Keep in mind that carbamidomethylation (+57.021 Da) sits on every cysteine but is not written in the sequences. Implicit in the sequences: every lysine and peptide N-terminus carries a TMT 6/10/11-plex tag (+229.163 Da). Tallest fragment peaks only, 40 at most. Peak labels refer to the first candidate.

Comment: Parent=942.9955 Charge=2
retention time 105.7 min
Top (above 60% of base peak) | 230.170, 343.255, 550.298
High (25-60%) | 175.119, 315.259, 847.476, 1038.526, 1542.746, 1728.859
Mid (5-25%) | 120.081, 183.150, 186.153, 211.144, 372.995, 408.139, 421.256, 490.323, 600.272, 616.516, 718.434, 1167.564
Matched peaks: 120.08 (F immonium), 175.12 (y1), 183.15 (internal PI-CO), 211.14 (internal PI), 230.17 (whole tag), 315.26 (a1), 343.26 (b1), 408.14 (internal YDE), 421.26 (y3), 490.32 (b2), 550.30 (y4), 718.43 (b4), 847.48 (b5), 1038.53 (y8), 1167.56 (y9), 1542.75 (y12)
Best hit: IFVEEPIYDEFVR
P(correct): 99%
Modified residues: only the fixed ones
Formula: C87[13C]4H134N17[15N]O25
Calculated mass: 1883.9872 Da
Precursor mass error: -5.7 ppm
Explained intensity: 88%
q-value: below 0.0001
Species: Danio rerio
Observed mass: 1883.976 Da
Order not shown by the fragments: V3-E4, P6-D9, F11-V12

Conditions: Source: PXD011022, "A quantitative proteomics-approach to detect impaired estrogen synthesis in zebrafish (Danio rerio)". The sample originates from Danio rerio. The sample: material: testis; time: 21 days exposure. Peptides were generated by digestion with trypsin. The mass spectrometer was Q Exactive.